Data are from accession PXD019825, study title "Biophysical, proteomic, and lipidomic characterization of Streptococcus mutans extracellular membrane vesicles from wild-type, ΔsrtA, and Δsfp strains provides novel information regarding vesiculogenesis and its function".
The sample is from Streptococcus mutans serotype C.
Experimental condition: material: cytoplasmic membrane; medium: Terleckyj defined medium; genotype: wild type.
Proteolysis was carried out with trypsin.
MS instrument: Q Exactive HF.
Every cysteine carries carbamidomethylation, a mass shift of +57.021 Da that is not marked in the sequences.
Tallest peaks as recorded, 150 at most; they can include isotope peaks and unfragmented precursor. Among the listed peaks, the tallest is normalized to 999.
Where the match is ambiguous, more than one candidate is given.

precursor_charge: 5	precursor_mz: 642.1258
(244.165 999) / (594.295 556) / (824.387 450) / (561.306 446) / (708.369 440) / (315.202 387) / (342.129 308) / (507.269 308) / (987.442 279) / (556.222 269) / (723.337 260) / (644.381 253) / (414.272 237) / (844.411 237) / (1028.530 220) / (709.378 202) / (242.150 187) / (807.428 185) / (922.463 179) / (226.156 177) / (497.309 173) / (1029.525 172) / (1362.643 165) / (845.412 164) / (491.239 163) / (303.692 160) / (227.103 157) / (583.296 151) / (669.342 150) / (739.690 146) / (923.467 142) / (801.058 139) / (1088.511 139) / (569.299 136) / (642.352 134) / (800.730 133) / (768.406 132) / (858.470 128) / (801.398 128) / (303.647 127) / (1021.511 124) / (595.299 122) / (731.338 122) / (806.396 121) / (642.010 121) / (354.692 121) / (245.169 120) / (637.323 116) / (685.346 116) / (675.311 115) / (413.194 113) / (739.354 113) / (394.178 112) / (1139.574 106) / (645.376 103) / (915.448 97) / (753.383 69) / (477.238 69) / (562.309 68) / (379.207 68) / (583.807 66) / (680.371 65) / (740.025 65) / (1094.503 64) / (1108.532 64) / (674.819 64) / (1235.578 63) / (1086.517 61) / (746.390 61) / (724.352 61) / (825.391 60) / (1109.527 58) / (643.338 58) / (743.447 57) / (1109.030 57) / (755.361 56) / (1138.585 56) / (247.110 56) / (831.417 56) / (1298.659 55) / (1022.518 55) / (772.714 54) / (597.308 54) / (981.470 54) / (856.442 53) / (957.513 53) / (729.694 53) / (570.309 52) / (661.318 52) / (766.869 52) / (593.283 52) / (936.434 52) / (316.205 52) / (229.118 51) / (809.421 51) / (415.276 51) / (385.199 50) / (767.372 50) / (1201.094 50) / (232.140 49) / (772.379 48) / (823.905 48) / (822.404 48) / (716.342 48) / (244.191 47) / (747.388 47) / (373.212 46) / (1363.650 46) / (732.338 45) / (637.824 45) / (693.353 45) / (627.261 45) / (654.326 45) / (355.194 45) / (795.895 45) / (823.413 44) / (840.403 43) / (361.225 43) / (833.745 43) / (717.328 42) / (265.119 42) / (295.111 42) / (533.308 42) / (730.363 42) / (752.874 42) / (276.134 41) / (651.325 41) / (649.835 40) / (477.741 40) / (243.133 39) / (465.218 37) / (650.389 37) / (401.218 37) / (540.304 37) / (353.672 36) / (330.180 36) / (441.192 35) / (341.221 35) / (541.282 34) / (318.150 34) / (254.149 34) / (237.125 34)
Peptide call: ALGFAHGFNIHFGYIKAPEDVDVFM[+15.9949]VAPK
Estimated confidence: confident, 99%
Could also be: none
Formula: C152H220N36O39S | Precursor mass error: -4.1 ppm | Species: Streptococcus mutans | Order taken from the database: A1-G3, F4-H6, F8-N9, F12-G13, I15-A17, P18-V21, P28-K29
Fragment assignments: y2-H2O at 226.156, b3 at 242.150, y2 at 244.165, y2 iso1 at 245.169, internal-GFA at 276.134, y3 at 315.202, y3 iso1 at 316.205, internal-M[+15.9949]VA at 318.150, internal-PED at 342.129, y6 2+ at 354.692, y6 2+ iso1 at 355.194, internal-VFM[+15.9949] at 394.178, internal-GFAH at 413.194, y4 at 414.272, y4 iso1 at 415.276, internal-FM[+15.9949]VA at 465.218, y5-CH4SO at 497.309, internal-PEDVD at 556.222, y5 at 561.306, y5 iso1 at 562.309, b11 2+ at 583.296, b6 at 597.308, b7 at 654.326, b13 2+ at 685.346, y6 at 708.369, y6 iso1 at 709.378, y7-CH4SO at 743.447, b14 2+ at 766.869, b14 2+ iso1 at 767.372, y14-H2O 2+ at 772.379, b22 3+ at 800.730, b22 3+ iso1 at 801.058, b22 3+ iso2 at 801.398, y7 at 807.428, b23 3+ at 833.745, y8-CH4SO at 858.470, b9 at 915.448, y8 at 922.463, y8 iso1 at 923.467, y18 2+ at 1021.511, b10 at 1028.530, b10 iso1 at 1029.525, y12-CH4SO at 1298.659, y12 at 1362.643, y12 iso1 at 1363.650